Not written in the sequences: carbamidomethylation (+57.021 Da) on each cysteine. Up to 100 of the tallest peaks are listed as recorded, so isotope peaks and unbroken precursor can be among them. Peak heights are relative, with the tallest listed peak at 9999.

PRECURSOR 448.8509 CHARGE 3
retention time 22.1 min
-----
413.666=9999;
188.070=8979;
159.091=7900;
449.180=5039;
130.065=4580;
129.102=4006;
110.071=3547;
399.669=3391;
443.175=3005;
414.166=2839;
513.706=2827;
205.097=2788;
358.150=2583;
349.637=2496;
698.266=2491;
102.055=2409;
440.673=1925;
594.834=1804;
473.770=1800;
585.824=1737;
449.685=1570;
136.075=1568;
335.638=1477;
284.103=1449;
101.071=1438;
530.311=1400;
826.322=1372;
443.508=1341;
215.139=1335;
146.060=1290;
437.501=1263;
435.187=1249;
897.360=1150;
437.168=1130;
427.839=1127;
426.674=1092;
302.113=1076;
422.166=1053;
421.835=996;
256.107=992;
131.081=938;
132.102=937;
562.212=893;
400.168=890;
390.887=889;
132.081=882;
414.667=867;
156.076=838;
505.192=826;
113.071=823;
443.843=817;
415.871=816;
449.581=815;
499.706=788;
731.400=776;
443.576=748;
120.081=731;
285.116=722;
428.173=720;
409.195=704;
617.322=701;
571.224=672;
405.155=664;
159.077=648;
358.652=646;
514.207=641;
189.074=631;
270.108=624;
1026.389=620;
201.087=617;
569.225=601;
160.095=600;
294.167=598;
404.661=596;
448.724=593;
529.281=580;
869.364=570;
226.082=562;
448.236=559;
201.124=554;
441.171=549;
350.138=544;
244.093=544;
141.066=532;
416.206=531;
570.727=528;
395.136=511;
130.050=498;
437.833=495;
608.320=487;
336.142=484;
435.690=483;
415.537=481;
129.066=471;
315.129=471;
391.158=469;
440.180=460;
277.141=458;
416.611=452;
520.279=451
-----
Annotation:
immonium Q 101.07
immonium E 102.06
immonium H 110.07
immonium W 159.09
immonium W M+1 160.10
y1 205.10
b2-NH3 277.14
b4²⁺ 285.12
b2 294.17
y2-NH3 302.11
int. AEN 315.13
b5²⁺ 349.64
b5²⁺ M+1 350.14
b6-H2O²⁺ 404.66
b6-NH3²⁺ 405.16
b3 409.20
b6²⁺ 413.67
b6²⁺ M+1 414.17
b6²⁺ M+2 414.67
b7-H2O²⁺ 440.18
b7-NH3²⁺ 440.67
b7-NH3²⁺ M+1 441.17
parent-NH3³⁺ 443.18
parent-NH3³⁺ M+1 443.51
parent-NH3³⁺ M+2 443.84
b8-NH3²⁺ 505.19
b8²⁺ 513.71
b8²⁺ M+1 514.21
b9-NH3²⁺ 562.21
b4 569.23
b9²⁺ 570.73
b9²⁺ M+1 571.22
b5 698.27
b6 826.32
a7 869.36
b7 897.36
Suggested sequence: HRDCEQAENW, probability 0.99
Molecular formula: C54H77N19O20S | Intensity explained: 44% | Bonds covered: 8 of 9 | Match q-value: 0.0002 | From protein: Spectrin alpha chain, non-erythrocytic 1 (SPTAN1, Q13813) | Location: 1451-1460 | Species: Homo sapiens | Observed mass: 1343.531 Da

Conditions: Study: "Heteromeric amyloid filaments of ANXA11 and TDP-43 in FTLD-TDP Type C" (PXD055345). Organism(s): Homo sapiens. Sample conditions: material: prefrontal cortex, sarkosyl-insoluble filament extract; clinical group: FTLD-TDP type C; extract: sarkosyl-insoluble, chymotrypsin digest; fraction: 1. The enzyme used for digestion was chymotrypsin. Spectra were recorded on Q Exactive Plus using HCD fragmentation.